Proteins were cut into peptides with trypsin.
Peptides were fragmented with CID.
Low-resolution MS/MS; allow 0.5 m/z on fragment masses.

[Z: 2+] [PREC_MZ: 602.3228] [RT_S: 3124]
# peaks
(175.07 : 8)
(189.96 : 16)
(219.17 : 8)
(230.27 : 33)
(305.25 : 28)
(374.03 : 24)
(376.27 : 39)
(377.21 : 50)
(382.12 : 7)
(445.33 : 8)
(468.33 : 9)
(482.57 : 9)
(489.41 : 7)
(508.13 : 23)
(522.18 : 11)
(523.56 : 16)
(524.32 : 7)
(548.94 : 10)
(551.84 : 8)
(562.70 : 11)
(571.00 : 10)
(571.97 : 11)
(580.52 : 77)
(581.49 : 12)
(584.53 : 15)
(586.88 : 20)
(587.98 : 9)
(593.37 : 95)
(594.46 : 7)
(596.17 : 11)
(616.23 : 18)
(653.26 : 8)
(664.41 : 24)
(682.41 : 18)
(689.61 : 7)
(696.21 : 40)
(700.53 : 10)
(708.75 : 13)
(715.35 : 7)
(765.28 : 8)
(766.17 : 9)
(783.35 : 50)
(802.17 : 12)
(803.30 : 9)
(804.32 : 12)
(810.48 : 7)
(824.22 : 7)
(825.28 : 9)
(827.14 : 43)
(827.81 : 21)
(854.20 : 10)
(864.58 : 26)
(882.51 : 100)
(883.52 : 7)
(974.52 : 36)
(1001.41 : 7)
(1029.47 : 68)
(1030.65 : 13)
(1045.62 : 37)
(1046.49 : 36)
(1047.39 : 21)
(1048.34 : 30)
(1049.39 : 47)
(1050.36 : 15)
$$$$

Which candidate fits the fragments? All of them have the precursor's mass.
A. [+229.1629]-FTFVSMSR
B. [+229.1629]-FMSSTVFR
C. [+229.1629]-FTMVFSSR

(B)
Matched fragment ions of the b and y series: 4 for A, 11 for B and 5 for C.

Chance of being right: 99%
Peak identities:
mz,ion
882.51,b6
593.37,precursor-H2O^2
1029.47,b7
783.35,b5
377.21,b1
827.14,y7
696.21,y6
305.25,y5^2 or y2-NH3
664.41,b4-H2O
508.13,b2
682.41,b4
1030.65,b7 isotope
522.18,y4
765.28,b5-H2O
175.07,y1
1001.41,a7
883.52,b6 isotope
810.48,y7-NH3